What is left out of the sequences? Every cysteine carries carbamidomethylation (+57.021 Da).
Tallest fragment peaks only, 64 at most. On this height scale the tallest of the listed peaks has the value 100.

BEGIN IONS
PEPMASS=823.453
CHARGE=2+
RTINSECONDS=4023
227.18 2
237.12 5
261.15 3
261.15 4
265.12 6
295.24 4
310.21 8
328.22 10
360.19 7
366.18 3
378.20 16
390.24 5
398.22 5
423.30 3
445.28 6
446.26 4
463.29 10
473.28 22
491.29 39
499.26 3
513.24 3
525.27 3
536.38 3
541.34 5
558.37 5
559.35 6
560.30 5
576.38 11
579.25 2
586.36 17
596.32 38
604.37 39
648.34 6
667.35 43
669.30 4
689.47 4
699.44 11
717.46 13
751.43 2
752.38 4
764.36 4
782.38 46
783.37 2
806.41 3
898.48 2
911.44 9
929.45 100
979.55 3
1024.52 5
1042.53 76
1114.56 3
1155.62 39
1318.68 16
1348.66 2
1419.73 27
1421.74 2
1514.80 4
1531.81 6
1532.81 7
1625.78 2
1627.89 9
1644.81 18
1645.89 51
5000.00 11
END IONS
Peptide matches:
1. LLTYLIFDAPTHGGK (prob. 0.99)
Modifications: none; Chemical formula: C78H120N18O21; Calculated monoisotopic mass: 1644.8875 Da; Matched intensity: 82%; Bonds covered: 12 of 14; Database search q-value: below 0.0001; Precursor neutral mass: 1644.891 Da
Identified fragments: {"261.15": "y3 +GGK", "398.22": "y4 +H", "499.26": "y5 +T", "596.32": "y6 +P", "667.35": "y7 +A", "782.38": "y8 +D", "929.45": "y9 +F", "1042.53": "y10 +I", "1155.62": "y11 +L", "1318.68": "y12 +Y", "1419.73": "y13 +T", "1532.81": "y14 +L", "328.22": "b3 +LLT", "491.29": "b4 +Y", "604.37": "b5 +L", "717.46": "b6 +I", "979.55": "b8 +FD", "764.36": "y8-H2O", "911.44": "y9-H2O", "1024.52": "y10-H2O", "1514.80": "y14-H2O", "310.21": "b3-H2O", "473.28": "b4-H2O", "586.36": "b5-H2O", "699.44": "b6-H2O", "463.29": "a4", "689.47": "a6", "1645.89": "precursor", "237.12": "internal-TY-CO", "265.12": "internal-TY", "360.19": "internal-LTY-H2O", "378.20": "internal-LTY"}

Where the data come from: Sample organism: Adineta vaga. Soluble protein extraction by Dounce lysis, dialysis, FASP tryptic digestion, nanoUHPLC (C18 25 cm) on timsTOF Pro (Bruker) nanoLC-MS/MS. Conditions of this sample: material: whole animal soluble protein extract. Proteins were subjected to digestion with trypsin. Measurements were performed with timsTOF Pro as the instrument.